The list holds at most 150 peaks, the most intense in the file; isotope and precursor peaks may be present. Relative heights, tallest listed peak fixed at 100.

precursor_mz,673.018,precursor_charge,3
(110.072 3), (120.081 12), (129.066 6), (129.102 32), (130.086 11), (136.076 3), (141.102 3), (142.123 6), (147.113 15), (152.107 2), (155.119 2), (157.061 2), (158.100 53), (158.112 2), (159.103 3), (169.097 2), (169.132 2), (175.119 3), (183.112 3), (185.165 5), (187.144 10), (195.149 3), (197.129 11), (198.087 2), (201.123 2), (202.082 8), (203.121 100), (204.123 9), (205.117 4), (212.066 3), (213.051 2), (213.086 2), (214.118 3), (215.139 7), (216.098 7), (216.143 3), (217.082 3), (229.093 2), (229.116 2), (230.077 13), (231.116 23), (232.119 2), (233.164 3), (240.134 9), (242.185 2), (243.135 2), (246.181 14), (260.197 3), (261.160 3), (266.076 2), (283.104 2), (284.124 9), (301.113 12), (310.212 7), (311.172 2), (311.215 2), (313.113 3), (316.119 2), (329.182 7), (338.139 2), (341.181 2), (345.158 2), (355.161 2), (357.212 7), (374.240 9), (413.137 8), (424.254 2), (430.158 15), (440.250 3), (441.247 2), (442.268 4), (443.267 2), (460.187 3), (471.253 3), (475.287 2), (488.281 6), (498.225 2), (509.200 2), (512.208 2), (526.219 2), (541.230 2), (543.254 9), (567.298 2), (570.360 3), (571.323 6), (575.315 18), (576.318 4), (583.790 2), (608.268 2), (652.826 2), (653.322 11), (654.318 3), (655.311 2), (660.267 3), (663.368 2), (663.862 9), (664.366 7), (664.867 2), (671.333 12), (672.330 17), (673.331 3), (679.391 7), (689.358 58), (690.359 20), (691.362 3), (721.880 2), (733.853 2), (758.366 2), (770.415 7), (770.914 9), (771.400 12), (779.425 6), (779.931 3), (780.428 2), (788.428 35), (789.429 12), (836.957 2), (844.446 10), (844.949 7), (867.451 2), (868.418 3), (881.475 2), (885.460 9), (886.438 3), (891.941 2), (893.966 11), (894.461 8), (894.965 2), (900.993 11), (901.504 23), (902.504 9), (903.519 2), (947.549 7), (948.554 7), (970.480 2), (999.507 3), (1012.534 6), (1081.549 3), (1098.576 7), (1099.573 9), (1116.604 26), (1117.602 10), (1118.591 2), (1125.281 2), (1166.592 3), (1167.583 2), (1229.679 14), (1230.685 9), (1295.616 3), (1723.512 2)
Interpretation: [+43.0058]-NGDEISKLSQLVNSNNLK selected as M+1 (90%)
Mods: carbamylation on the N-terminus
Formula: C83H142N26O32
Calculated monoisotopic mass: 2015.0283 Da
Backbone bonds with an ion: 11 of 17
Source protein: Carboxypeptidase A4 (CPA4, Q9UI42)
Position in protein: 33-50
Species: Homo sapiens
Precursor neutral mass: 2016.032 Da (M+1 peak)
Order not shown by the fragments: N1-S6, S9-Q10
Peak assignments: 689.358 y(6) | 788.428 y(7) | 129.102 y(1)-H2O | 1116.604 y(10) | 901.504 y(8) | 690.359 y(6) isotope | 575.315 y(5) | 147.113 y(1) | 1229.679 y(11) | 789.429 y(7) isotope | 771.400 y(7)-NH3 | 130.086 y(1)-NH3 | 1117.602 y(10) isotope | 374.240 y(3) | 902.504 y(8) isotope | 1099.573 y(10)-NH3 | 1230.685 y(11) isotope | 679.391 y(12) 2+ | 1098.576 y(10)-H2O | 329.182 internal LSQ | 357.212 y(3)-NH3 | 770.415 y(7)-H2O | 488.281 y(4) | 1012.534 y(9)-NH3 | 442.268 internal LSQL | 576.318 y(5) isotope | 691.362 y(6) 2nd isotope | 471.253 y(4)-NH3 | 260.197 y(2) | 242.185 y(2)-H2O | 311.172 internal LSQ-H2O

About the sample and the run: The sample is from Homo sapiens. The digest was prepared with trypsin. Ions fragmented via HCD.